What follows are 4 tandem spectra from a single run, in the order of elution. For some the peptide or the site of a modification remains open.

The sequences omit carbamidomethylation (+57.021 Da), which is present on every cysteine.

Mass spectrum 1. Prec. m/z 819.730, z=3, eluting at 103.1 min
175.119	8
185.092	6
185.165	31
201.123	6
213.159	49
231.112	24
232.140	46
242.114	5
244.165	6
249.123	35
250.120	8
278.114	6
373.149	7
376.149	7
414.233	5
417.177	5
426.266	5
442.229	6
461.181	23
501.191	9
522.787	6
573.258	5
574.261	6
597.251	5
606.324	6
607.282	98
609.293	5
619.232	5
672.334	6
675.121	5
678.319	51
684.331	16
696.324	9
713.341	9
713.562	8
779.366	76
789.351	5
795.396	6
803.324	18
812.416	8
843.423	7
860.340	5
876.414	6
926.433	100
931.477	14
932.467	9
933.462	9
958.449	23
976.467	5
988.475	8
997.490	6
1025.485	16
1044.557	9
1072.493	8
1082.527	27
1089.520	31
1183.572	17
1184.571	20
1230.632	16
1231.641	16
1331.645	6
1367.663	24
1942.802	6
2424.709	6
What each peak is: 926.433 [y8]; 607.282 [y5]; 779.366 [y7]; 678.319 [y6]; 213.159 [b2]; 232.140 [y2]; 249.123 [internal FT]; 1089.520 [b10]; 185.165 [a2]; 1082.527 [y10]; 231.112 [internal FT-18]; 1367.663 [y13]; 958.449 [y18^2]; 1184.571 [y11+i]; 1183.572 [y11]; 684.331 [y13^2]; 696.324 [b7-17]; 713.341 [b7]; 175.119 [y1]; 250.120 [internal YN-28]; 1072.493 [b10-17]; 812.416 [b8]; 376.149 [internal PYD]; 185.092 [internal PS]; 278.114 [internal YN]; 442.229 [internal LVND]; 426.266 [b4]
Best hit: VLVNDGDVYNPSTGVFTAPYDGR isolated at M+1
Conf.: 0.90
Other possibilities: none
Modifications: none
Matched intensity: 71%
Cleavages seen: 14 of 22
From protein: EMILIN-2 (EMILIN2, Q9BXX0)
Residues: 929-951
Order not shown by the fragments: V1-L2, V3-N4, G6-D7, Y9-N10, P11-S12, G14-V15, P19-D21

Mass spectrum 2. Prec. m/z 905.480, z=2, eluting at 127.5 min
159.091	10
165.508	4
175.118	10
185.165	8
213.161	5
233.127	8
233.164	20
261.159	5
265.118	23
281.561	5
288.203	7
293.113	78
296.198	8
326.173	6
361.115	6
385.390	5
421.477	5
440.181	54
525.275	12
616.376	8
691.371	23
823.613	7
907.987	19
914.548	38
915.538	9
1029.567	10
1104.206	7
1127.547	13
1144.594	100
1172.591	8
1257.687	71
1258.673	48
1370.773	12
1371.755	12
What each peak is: 1144.594 [y10]; 293.113 [b2]; 1257.687 [y11]; 440.181 [b3]; 914.548 [y8]; 265.118 [a2]; 233.164 [internal FI-28]; 1370.773 [y12]; 1029.567 [y9]; 175.118 [y1]; 616.376 [y5]; 288.203 [y2]; 261.159 [internal FI]
Best hit: YEFILN[+0.9840]DALNQSIIR
Conf.: 0.90
Other possibilities: none
Modifications: deamidation on N6
Matched intensity: 66%
Cleavages seen: 9 of 14
From protein: Interleukin-1 alpha (IL1A, P01583)
Residues: 132-146
Order not shown by the fragments: Y1-E2, A8-N10, Q11-I13

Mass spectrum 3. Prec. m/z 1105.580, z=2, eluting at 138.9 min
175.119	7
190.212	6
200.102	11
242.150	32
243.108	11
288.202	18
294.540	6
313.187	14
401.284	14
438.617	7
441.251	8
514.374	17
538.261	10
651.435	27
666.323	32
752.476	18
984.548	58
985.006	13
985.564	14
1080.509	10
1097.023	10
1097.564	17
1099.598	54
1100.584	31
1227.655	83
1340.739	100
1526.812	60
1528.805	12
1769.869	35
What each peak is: 1340.739 [y11]; 1227.655 [y10]; 1526.812 [y12]; 984.548 [y8]; 1099.598 [y9]; 666.323 [b6-17]; 242.150 [b2]; 651.435 [y5]; 288.202 [y2]; 752.476 [y6]; 514.374 [y4]; 313.187 [b3]; 401.284 [y3]; 243.108 [internal QN]; 200.102 [internal QA]; 538.261 [b5-17]; 441.251 [b4]; 175.119 [y1]
Best hit: LQAQNQWLQDMTTHLILR isolated at M+1
Conf.: 0.65
Other possibilities: LQAQNQ[+0.9840]WLQDMTTHLILR, probability 0.15; LQAQN[+0.9840]QWLQDMTTHLILR, probability 0.10
From protein: Interleukin-6 (IL6, P05231)
Residues: 179-196

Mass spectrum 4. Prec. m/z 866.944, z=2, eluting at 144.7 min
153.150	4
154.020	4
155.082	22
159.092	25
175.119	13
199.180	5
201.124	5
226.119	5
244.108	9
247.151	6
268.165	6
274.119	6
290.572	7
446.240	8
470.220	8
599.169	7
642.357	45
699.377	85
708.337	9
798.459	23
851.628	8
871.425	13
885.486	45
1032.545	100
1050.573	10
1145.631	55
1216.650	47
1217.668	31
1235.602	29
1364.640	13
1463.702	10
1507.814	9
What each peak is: 1032.545 [y10]; 699.377 [y7]; 1145.631 [y11]; 885.486 [y9]; 642.357 [y6]; 159.092 [Imm-W]; 155.082 [internal GP]; 175.119 [y1]; 244.108 [b2]; 446.240 [y4]; 274.119 [internal WS]
Best hit: GWSWAIFSVGPVSPSR
Conf.: 0.99
Other possibilities: none
Modifications: none
Matched intensity: 62%
Cleavages seen: 8 of 15
From protein: Leukocyte immunoglobulin-like receptor subfamily A member 2 (LILRA2, Q8N149)
Residues: 174-189
Order not shown by the fragments: G1-W2, S3-A5, S8-V9, P11-V12, S13-S15

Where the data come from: In terms of species, the sample is from Homo sapiens. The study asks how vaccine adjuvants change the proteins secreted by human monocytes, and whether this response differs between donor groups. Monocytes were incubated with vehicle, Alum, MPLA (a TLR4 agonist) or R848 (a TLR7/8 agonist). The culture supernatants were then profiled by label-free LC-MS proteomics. Experimental condition: material: monocyte culture supernatant (secretome); method: SDS-PAGE in-gel digest, nanoLC-MS/MS Q Exactive HCD, label-free. Enzyme: trypsin. The peptide ions were fragmented by HCD.